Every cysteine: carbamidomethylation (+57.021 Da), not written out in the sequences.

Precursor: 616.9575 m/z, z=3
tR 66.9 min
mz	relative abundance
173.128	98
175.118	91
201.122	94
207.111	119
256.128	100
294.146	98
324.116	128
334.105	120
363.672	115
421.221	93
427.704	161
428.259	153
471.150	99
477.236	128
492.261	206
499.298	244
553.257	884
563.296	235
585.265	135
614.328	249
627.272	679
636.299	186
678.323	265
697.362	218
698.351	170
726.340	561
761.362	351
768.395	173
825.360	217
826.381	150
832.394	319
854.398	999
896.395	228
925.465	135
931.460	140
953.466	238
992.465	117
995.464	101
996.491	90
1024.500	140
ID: RPDEEVQVAM(ox)DAAVM(ox)R
ID confidence: 0.99
Other possibilities: n/a
Calculated monoisotopic mass: 1847.8506 Da; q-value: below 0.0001; Observed mass: 1847.851 Da; Residues the ladder does not order: R1-E5, V14-M15
Ion assignments: 175.118 y1, 334.105 internal AM(ox)D, 363.672 b6²⁺, 421.221 y3, 427.704 b7²⁺, 428.259 y4-CH4SO, 477.236 b8²⁺, 492.261 y4, 499.298 y5-CH4SO, 553.257 y10-H2O²⁺, 563.296 y5, 614.328 y6-CH4SO, 627.272 b5, 678.323 y6, 726.340 b6, 761.362 y7-CH4SO, 825.360 y7, 832.394 y8-CH4SO, 854.398 b7, 896.395 y8, 925.465 a8, 931.460 y9-CH4SO, 953.466 b8, 995.464 y9, 1024.500 b9

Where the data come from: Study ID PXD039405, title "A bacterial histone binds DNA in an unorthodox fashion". The sample: organism: Bdellovibrio bacteriovorus; material: cells; extract: whole cell extract; method: Q Exactive, HCD, 120 min gradient. The protease here was trypsin. Frag. method: HCD.